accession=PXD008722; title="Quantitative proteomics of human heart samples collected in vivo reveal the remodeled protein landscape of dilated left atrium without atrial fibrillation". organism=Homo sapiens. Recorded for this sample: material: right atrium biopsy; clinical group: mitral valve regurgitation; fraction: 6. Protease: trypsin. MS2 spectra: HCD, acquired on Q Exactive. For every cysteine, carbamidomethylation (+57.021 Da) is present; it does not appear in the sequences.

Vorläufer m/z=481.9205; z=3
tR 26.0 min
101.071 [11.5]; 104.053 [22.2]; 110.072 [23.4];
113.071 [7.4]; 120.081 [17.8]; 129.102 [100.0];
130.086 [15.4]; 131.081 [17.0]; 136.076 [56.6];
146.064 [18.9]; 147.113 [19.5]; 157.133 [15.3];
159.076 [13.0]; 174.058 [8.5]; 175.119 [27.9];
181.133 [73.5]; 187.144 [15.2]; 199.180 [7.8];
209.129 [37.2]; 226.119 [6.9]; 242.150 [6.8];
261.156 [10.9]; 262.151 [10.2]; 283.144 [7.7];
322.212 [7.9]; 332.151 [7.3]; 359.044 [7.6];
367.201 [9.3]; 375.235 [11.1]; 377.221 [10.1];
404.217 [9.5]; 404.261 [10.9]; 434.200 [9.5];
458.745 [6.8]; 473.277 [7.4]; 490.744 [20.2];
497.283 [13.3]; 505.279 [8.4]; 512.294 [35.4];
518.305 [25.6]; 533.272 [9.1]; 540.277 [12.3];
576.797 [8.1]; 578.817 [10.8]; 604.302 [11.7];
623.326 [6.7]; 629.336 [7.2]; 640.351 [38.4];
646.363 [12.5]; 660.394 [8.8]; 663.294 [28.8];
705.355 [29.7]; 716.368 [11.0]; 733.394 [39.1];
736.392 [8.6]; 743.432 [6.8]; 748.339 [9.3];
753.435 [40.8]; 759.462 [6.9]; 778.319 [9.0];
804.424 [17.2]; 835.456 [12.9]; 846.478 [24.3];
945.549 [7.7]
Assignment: YKYFTHVMINK (prob. 0.90)
Formula: C69H102N16O16S | Calculated monoisotopic mass: 1442.7380 Da | Mass error: +1.1 ppm | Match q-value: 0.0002 | Organism: Homo sapiens | Precursor neutral mass: 1442.740 Da | Residues whose order the peaks leave open: Y1-K2, Y3-V7, M8-I9
Matched peaks:
m/z 129.10: y1-H2O
m/z 136.08: immonium Y
m/z 110.07: immonium H
m/z 104.05: immonium M
m/z 147.11: y1
m/z 120.08: immonium F
m/z 131.08: y2(2+)
m/z 130.09: y1-NH3
m/z 261.16: y2
m/z 505.28: y4
m/z 576.80: y9(2+)